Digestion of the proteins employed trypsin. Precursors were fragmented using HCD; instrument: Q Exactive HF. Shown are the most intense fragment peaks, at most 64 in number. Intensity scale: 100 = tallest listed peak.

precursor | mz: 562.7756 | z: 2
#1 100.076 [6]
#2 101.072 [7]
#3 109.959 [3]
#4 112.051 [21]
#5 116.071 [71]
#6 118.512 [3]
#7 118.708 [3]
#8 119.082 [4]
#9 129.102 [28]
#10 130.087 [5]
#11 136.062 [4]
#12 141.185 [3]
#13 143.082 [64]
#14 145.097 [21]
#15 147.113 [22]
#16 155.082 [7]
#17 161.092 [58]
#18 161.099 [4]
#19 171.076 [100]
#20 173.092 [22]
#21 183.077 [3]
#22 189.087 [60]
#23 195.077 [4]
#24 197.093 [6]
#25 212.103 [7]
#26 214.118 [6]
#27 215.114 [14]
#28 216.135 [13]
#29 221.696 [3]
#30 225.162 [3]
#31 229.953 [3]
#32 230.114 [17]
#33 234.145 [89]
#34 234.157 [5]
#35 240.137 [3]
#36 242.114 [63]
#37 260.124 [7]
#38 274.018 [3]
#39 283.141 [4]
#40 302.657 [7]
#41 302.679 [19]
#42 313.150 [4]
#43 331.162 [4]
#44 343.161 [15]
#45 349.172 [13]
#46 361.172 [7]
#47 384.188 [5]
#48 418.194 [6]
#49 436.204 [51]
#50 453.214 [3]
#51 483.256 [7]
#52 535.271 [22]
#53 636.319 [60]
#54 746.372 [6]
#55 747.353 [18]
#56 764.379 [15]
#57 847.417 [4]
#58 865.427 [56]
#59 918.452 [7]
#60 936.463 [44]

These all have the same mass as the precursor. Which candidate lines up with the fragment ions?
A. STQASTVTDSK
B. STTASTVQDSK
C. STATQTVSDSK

C, which is STATQTVSDSK.

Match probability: 0.99
Fragment matches: b2-H2O 171.076; y2 234.145; b3-H2O 242.114; y6 636.319; b2 189.087; a2 161.092; y8 865.427; y4 436.204; y9 936.463; y1-H2O 129.102; y5 535.271; TA internal 173.092; y1 147.113; TA-CO internal 145.097; y7-NH3 747.353; TQ internal 230.114; b4-H2O 343.161; y7 764.379; y2-H2O 216.135; y3 349.172; immonium Q 101.072; TA-H2O internal 155.082; b3 260.124; b4 361.172; y9-H2O 918.452; TQ-H2O internal 212.103; y7-H2O 746.372; y4-H2O 418.194; y1-NH3 130.087; y8-H2O 847.417; y3-H2O 331.162